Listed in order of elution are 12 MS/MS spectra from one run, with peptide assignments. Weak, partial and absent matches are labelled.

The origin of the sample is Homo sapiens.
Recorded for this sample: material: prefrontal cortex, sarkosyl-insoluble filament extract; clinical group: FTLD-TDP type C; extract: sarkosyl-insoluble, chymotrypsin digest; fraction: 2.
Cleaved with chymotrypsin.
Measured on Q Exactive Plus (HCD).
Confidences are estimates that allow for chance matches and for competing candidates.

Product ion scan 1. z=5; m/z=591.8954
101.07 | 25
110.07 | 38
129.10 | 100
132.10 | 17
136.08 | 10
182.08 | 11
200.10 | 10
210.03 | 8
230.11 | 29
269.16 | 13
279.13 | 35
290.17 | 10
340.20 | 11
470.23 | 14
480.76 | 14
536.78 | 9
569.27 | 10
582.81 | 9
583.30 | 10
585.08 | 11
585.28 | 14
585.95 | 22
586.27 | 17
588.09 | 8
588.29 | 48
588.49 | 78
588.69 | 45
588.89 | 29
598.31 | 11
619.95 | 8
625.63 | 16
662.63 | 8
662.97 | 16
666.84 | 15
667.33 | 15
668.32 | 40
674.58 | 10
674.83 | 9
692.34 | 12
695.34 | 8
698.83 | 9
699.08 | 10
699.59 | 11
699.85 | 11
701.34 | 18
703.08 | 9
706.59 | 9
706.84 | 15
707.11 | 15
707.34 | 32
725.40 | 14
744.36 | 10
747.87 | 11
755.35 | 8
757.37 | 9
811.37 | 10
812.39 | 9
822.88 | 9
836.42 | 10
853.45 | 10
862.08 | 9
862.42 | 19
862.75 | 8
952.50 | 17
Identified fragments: y1 +L (132.10); y2 +H (269.16); y3 +A (340.20); y6 +EQK (725.40); y7 +Q (853.45); y10 2+ +DQV (598.31); y11 2+ +H (666.84); y22 3+ (862.08); b7 (811.37); b8 2+ +K (470.23); b13 2+ (755.35); b16 3+ +LHD (625.63); b17 3+ +Q (668.32); b18 3+ +V (701.34); y5-NH3 2+ (290.17); y7-NH3 (836.42); b5-H2O (569.27); p-H2O 5+ (588.09); p-NH3 5+ (588.29); immonium Q (101.07); immonium H (110.07); p-NH3 5+ 13C (588.49); p-NH3 5+ 13C2 (588.69); p-NH3 5+ 13C3 (588.89); y11 2+ 13C (667.33); y22 3+ 13C (862.42)
Suggested sequence: KNQSESHKQAQENLHDQVQEQKAHL as its M+1 isotope [0.95]
Bond coverage: 13 of 24; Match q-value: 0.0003

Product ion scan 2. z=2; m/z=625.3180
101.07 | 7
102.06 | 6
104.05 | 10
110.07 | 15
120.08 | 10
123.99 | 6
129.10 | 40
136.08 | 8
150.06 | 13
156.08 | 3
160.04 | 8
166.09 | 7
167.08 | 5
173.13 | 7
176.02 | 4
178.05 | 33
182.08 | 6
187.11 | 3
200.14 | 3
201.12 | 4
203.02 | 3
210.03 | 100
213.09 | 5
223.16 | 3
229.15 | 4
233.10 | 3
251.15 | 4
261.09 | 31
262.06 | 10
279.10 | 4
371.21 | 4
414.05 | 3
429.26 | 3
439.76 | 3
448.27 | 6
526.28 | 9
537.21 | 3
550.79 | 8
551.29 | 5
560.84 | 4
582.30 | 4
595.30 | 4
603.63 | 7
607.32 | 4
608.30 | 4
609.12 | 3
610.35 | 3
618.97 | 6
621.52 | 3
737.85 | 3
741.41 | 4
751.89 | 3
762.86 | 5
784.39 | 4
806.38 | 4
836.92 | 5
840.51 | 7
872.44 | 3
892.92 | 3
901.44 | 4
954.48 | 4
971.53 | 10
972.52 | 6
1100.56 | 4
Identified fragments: y1 +M (150.06); y2 +E (279.10); b6 (741.41); b6 2+ (371.21); b7 +V (840.51); b8 +M (971.53); b9 +E (1100.56); b9 2+ (550.79); y2-H2O (261.09); immonium Q (101.07); immonium E (102.06); immonium M (104.05)
Suggested sequence: KKLQQDVMEM [0.75]; none of these [0.25]

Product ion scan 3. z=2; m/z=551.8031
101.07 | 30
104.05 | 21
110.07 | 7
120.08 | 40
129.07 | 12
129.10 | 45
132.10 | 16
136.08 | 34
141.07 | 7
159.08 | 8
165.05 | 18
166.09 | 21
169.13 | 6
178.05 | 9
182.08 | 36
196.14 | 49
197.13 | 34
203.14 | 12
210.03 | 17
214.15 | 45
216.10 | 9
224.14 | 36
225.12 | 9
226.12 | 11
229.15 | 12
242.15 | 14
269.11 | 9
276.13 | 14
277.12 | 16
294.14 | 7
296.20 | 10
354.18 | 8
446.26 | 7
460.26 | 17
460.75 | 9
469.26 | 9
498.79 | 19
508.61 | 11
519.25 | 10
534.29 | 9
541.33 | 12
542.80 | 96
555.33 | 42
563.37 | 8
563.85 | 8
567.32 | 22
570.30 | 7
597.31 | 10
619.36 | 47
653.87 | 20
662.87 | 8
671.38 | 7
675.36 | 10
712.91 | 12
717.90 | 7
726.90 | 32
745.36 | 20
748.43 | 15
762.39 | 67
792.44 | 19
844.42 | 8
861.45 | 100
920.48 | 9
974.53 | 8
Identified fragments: y1 +F (166.09); y2 +Q (294.14); y4 +PQ (519.25); y5 +R (675.36); y6 +S (762.39); y7 +V (861.45); y8 +L (974.53); b2 +QL (242.15); b8 2+ (469.26); y2-H2O (276.13); y2-NH3 (277.12); y6-NH3 (745.36); y7-NH3 (844.42); b2-H2O (224.14); b2-NH3 (225.12); b5-NH3 (567.32); b7-NH3 (792.44); b8-NH3 (920.48); b8-H2O 2+ (460.26); b8-NH3 2+ (460.75); a1 (101.07); a2 (214.15); p-H2O 2+ (542.80); internal PQ (226.12); internal PQQ (354.18); immonium F (120.08)
Suggested sequence: QLVSRPQQF [0.99]
Bond coverage: 7 of 8; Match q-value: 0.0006

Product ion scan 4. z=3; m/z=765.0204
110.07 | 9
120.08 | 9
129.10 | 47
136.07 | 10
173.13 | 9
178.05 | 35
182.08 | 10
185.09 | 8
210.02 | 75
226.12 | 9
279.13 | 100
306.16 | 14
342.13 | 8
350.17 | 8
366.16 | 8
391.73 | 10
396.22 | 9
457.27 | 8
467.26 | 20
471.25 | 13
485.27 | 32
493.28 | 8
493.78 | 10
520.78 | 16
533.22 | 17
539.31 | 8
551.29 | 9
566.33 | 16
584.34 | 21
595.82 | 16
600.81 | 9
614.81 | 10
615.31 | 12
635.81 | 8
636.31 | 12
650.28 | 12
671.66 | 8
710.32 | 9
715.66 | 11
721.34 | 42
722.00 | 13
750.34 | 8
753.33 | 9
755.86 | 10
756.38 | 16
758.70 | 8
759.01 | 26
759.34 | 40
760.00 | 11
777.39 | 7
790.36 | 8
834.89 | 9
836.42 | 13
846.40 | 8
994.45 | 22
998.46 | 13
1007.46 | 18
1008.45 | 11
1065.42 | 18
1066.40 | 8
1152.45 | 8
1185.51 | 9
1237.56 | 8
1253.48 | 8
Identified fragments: y2 +RM (306.16); y8 (1065.42); y8 2+ (533.22); y9 +S (1152.45); y10 +T (1253.48); b6 2+ (391.73); b8 2+ +EE (520.78); b10 2+ +TS (614.81); b16 2+ (994.45); p-H2O 3+ (759.01); p-NH3 3+ (759.34); b10 2+ 13C (615.31)
Suggested sequence: RRILNEEETSPQC[Carbamidomethyl]QMDRM [0.90]
Bond coverage: 5 of 17; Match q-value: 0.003

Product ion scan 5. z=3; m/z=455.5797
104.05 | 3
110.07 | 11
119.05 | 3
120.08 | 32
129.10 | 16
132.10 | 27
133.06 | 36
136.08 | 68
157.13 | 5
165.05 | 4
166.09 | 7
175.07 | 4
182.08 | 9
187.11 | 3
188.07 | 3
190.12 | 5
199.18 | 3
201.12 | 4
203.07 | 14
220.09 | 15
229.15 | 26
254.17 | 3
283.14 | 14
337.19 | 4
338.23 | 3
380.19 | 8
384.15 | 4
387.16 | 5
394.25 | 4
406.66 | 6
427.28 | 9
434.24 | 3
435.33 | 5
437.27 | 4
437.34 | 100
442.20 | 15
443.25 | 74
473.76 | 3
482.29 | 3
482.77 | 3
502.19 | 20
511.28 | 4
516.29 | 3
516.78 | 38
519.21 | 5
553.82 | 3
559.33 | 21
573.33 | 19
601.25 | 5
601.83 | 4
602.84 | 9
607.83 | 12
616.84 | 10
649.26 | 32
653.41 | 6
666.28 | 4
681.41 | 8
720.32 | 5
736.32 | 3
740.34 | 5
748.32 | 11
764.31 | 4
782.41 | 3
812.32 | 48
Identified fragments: y1 +N (133.06); y2 +S (220.09); b8 2+ (443.25); b9 2+ +F (516.78); b10 2+ +L (573.33); b11 2+ +S (616.84); y2-NH3 (203.07); b8-H2O 2+ (434.24); b11-H2O 2+ (607.83); immonium F (120.08)
Suggested sequence: RSVRASIDFLSN [0.90]
Bond coverage: 4 of 11; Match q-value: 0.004

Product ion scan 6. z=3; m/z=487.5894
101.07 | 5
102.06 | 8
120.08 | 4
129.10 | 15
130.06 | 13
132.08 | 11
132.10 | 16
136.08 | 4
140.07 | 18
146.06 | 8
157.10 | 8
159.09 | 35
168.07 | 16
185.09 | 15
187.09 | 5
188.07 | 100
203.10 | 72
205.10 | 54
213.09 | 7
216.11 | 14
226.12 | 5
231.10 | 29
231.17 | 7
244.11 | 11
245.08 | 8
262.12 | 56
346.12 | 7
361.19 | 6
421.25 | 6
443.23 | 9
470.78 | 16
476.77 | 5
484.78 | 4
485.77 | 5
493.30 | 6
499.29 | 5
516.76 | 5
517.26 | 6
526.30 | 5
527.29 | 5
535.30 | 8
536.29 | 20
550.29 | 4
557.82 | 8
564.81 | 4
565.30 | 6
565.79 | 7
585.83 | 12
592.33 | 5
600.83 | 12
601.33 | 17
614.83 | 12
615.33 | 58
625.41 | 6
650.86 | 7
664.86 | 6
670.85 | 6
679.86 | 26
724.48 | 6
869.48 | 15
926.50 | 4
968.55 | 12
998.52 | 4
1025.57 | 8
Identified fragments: y1 +W (205.10); y2 +G (262.12); y3 +V (361.19); y9 2+ (493.30); y10 2+ +E (557.82); y11 2+ +D (615.33); y12 2+ +E (679.86); b2 +TE (231.10); b3 +D (346.12); b10 2+ (550.29); y1-H2O (187.09); y2-H2O (244.11); y12-H2O 2+ (670.85); b2-H2O (213.09); a2 (203.10); internal GV-CO (129.10); internal GV (157.10); internal ED (245.08); immonium E (102.06); immonium W (159.09)
Suggested sequence: TEDEARKIGVVGW as its M+1 isotope [0.99]
Bond coverage: 7 of 12; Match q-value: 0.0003

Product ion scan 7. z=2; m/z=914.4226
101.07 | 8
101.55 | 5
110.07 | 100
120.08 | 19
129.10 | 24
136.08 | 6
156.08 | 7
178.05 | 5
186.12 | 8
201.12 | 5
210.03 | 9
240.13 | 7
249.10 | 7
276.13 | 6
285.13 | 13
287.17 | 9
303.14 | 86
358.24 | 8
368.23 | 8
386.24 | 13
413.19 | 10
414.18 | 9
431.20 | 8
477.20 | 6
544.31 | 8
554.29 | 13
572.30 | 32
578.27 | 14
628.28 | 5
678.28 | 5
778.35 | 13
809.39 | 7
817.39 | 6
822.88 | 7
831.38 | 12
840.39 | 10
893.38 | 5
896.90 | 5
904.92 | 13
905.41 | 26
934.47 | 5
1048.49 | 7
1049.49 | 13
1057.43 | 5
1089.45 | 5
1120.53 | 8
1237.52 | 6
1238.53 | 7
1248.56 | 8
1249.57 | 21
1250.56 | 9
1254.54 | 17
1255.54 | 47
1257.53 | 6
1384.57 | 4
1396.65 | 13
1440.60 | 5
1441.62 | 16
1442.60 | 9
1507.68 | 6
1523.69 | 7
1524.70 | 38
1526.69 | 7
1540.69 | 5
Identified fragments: y2 +HF (303.14); y3 +Q (431.20); y4 +F (578.27); y6 +AE (778.35); y7 +D (893.38); y10 +PTY (1254.54); y12 +GE (1440.60); b2 +KG (186.12); b3 +T (287.17); b4 +V (386.24); b6 +GE (572.30); b10 (1048.49); b12 +AE (1248.56); b14 +FQ (1523.69); y2-H2O (285.13); y3-H2O (413.19); y10-NH3 (1237.52); b4-H2O (368.23); b6-H2O (554.29); a4 (358.24); a6 (544.31); internal TV (201.12); internal FQ (276.13); internal PTYD (477.20); immonium Q (101.07); immonium H (110.07); immonium F (120.08); immonium Y (136.08); b10 13C (1049.49); y10-NH3 13C (1238.53); b12 13C (1249.57); y10 13C (1255.54); b14 13C (1524.70)
Suggested sequence: KGTVGEPTYDAEFQHF as its M+2 isotope [0.99]
Bond coverage: 9 of 15; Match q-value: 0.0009

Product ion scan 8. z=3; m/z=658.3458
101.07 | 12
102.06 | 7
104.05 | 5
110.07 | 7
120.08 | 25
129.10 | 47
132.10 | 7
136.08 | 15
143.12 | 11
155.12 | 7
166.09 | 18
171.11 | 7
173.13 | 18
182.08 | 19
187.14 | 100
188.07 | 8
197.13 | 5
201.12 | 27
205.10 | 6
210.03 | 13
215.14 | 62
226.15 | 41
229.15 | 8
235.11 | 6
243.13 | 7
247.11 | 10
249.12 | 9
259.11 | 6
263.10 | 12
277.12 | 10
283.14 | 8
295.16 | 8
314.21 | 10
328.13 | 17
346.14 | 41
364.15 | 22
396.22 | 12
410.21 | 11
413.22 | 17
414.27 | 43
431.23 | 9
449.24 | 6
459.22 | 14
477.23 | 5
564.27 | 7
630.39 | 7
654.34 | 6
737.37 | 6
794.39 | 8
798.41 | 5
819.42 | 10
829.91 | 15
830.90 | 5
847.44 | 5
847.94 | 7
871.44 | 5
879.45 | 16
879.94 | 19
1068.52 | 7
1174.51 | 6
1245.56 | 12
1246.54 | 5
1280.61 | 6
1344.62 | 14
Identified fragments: y1 +L (132.10); y4 +PKG (414.27); y14 2+ (794.39); y15 2+ +A (829.91); y16 2+ +V (879.45); b2 +TL (215.14); b3 +V (314.21); y2-H2O (171.11); y16-CH4SO 2+ (847.44); b2-H2O (197.13); a2 (187.14); immonium E (102.06); immonium M (104.05); y16-CH4SO 2+ 13C (847.94); y16 2+ 13C (879.94)
Suggested sequence: TLVADVNADRNM[Oxidation]EIPKGL as its M+1 isotope [0.90]
Bond coverage: 5 of 17; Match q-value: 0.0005

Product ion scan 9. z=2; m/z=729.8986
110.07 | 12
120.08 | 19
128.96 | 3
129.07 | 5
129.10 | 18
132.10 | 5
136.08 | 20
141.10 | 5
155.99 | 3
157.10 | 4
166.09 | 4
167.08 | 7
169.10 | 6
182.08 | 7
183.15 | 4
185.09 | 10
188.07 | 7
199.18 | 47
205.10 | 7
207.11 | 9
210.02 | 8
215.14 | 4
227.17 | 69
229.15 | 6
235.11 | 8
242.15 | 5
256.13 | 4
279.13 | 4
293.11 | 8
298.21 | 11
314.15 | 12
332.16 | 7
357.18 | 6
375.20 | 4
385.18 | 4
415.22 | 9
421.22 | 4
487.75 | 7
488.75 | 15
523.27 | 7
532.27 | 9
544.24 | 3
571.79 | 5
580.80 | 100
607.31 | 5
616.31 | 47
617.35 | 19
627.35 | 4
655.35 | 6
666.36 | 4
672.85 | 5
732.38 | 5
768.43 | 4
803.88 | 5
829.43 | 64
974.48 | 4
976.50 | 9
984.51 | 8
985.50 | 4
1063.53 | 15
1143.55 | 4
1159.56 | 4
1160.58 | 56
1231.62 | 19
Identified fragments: y1 +W (205.10); y4 +KQR (617.35); y5 +D (732.38); y6 +P (829.43); y6 2+ (415.22); y7 +F (976.50); y7 2+ (488.75); y8 +S (1063.53); y8 2+ (532.27); y9 +P (1160.58); y9 2+ (580.80); y10 +A (1231.62); y10 2+ (616.31); y11 2+ +L (672.85); b2 +LL (227.17); b3 +A (298.21); b11 2+ (627.35); y9-NH3 (1143.55); y9-H2O 2+ (571.79); y10-H2O 2+ (607.31); a2 (199.18); internal AP-CO (141.10); internal PS-CO (157.10); internal PS-H2O (167.08); internal AP (169.10); internal PS (185.09); internal SF-CO (207.11); internal SF (235.11); internal APS (256.13); internal PSF-H2O (314.15); internal PSF (332.16); internal PSFPD (544.24); immonium F (120.08)
Suggested sequence: LLAPSFPDKQRW as its M+1 isotope [0.99]
Bond coverage: 9 of 11; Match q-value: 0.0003

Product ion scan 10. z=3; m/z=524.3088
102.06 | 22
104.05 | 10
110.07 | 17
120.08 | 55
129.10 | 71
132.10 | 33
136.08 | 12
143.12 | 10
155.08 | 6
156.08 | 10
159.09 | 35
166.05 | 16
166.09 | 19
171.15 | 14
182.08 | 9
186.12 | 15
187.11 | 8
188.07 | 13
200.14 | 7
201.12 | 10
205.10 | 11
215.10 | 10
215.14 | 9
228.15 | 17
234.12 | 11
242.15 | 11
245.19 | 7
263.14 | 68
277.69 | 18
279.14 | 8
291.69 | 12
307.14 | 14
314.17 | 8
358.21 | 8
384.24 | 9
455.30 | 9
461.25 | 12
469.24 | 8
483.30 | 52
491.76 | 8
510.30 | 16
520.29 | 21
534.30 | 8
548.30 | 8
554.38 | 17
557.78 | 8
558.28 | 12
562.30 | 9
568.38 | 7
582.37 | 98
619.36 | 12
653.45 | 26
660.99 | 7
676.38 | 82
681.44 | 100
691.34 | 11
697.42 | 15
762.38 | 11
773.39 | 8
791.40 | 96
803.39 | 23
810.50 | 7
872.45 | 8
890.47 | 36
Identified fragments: y1 +F (166.09); y2 +P (263.14); y4 +RT (520.29); y5 +V (619.36); y6 +G (676.38); y7 +D (791.40); y8 +V (890.47); b3 +IRN (384.24); b4 +V (483.30); b4 2+ (242.15); b5 +V (582.37); b5 2+ (291.69); b6 +V (681.44); y7-H2O (773.39); a4 (455.30); a5 (554.38); a6 (653.45); internal VD-CO (187.11); internal VD (215.10); internal VVD (314.17); immonium F (120.08)
Suggested sequence: IRNVVVVDGVRTPF [0.99]
Bond coverage: 10 of 13; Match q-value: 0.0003

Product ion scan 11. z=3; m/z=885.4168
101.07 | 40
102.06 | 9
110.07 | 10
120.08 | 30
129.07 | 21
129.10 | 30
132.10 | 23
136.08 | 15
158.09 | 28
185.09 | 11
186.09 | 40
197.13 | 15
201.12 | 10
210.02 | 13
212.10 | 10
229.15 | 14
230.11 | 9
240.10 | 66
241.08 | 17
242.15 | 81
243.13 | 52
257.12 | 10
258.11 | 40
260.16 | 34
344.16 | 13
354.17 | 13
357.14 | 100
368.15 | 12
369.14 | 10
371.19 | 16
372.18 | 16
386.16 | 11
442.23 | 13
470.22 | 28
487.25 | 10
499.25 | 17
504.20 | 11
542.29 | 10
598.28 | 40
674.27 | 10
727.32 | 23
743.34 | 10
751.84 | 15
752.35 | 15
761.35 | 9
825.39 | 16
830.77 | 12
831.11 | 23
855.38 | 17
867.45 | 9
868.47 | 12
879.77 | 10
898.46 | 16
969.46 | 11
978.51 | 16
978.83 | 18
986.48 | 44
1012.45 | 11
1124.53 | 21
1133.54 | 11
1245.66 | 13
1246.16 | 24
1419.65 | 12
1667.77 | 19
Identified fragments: y1 +L (132.10); y2 +Q (260.16); y9 (986.48); y10 +F (1133.54); b2 +NA (186.09); b4 +GT (344.16); b7 +NTD (674.27); b14 (1419.65); b16 +TF (1667.77); b20 2+ (1012.45); y2-H2O (242.15); y2-NH3 (243.13); y3-H2O (371.19); y3-NH3 (372.18); y4-H2O (499.25); y9-NH3 (969.46); b15-H2O 2+ (751.84); b15-NH3 2+ (752.35); b16-H2O 2+ (825.39); a2 (158.09); internal AGT-H2O (212.10); internal AGT (230.11); internal PSGD (357.14); internal QEQ-H2O (368.15); internal QEQ (386.16); internal PSGDI (470.22); internal PSGDIQ (598.28); immonium Q (101.07); immonium E (102.06); immonium F (120.08)
Suggested sequence: NAGTNTDGFKEQGVTFPSGDIQEQL as its M+1 isotope [0.90]
Bond coverage: 9 of 24; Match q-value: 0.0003

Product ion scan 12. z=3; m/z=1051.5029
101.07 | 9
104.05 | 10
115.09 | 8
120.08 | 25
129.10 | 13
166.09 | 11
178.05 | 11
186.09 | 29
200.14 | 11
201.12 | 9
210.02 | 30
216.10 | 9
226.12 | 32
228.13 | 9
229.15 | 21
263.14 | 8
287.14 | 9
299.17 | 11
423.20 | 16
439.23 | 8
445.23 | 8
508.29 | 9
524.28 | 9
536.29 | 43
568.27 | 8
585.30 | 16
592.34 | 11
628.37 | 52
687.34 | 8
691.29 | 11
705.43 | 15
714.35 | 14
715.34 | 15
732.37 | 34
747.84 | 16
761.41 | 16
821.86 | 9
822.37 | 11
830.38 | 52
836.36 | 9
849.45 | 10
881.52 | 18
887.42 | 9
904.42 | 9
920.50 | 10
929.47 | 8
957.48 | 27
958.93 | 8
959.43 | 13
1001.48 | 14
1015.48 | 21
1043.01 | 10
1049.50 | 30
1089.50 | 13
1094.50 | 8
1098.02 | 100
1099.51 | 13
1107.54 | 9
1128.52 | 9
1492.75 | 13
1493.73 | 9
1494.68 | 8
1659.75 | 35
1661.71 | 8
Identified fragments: y1 +F (166.09); y7 (836.36); y14 (1659.75); y14 2+ (830.38); y18 2+ (1049.50); y19 2+ +P (1098.02); b2 +GQ (186.09); b3 +I (299.17); b6 +SQA (585.30); b7 +F (732.37); b9 +PQ (957.48); b14 (1492.75); y14-NH3 2+ (821.86); y19-NH3 2+ (1089.50); b6-NH3 (568.27); b7-H2O (714.35); b7-NH3 (715.34); internal NL-CO (200.14); internal IS (201.12); internal SQ (216.10); internal PQ (226.12); internal NL (228.13); internal SQA (287.14); internal PPPM (423.20); internal PPMI (439.23); internal PPPMI (536.29); immonium Q (101.07); immonium M (104.05); immonium F (120.08); y14-NH3 2+ 13C (822.37)
Suggested sequence: GQISQAFPQPPPMIPQQQREGPEGC[Carbamidomethyl]NLF as its M+1 isotope [0.90]
Bond coverage: 9 of 27; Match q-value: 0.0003